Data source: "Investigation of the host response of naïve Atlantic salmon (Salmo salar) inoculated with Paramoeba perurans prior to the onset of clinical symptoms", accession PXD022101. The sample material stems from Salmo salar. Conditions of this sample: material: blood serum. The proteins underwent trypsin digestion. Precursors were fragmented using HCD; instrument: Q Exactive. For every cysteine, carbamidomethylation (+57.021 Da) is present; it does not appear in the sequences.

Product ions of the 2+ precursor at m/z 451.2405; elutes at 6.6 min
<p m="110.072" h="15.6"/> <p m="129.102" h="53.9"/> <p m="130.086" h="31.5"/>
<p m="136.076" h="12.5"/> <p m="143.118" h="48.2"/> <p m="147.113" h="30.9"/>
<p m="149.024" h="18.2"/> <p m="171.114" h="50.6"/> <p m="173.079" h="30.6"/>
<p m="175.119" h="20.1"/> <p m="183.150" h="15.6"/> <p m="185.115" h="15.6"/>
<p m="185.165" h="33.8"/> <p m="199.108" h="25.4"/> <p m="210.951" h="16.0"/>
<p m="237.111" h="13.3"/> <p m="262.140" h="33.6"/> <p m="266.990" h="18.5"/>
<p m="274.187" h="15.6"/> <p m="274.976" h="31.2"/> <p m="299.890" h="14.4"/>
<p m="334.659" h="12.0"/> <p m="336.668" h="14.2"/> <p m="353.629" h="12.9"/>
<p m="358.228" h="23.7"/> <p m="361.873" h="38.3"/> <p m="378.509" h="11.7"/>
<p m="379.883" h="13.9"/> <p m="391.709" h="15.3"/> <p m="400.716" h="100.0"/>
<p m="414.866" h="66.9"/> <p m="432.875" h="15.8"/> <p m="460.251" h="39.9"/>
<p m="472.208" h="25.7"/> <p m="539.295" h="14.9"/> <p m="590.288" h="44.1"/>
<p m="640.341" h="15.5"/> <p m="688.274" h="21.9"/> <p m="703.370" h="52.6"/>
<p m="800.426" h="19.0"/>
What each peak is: 400.716 y7++; 129.102 y1-H2O; 703.370 y6; 171.114 a2; 590.288 y5; 262.140 y2; 130.086 y1-NH3; 147.113 y1; 199.108 b2; 800.426 y7; 640.341 b6; 391.709 y7-H2O++; 539.295 int(PLGRD)
Potential peptides: {"TPLGRDDK": "99%"}
PTMs: none
Formula: C37H64N12O14
Calculated mass: 900.4665 Da
Precursor mass error: -0.1 ppm
Bond coverage: 5 of 7
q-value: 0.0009
Protein match: LOW QUALITY PROTEIN: complement factor I (cfi, A0ABM3EF61)
Residues: 291-298
Measured neutral mass: 900.466 Da
Order not shown by the fragments: G4-D6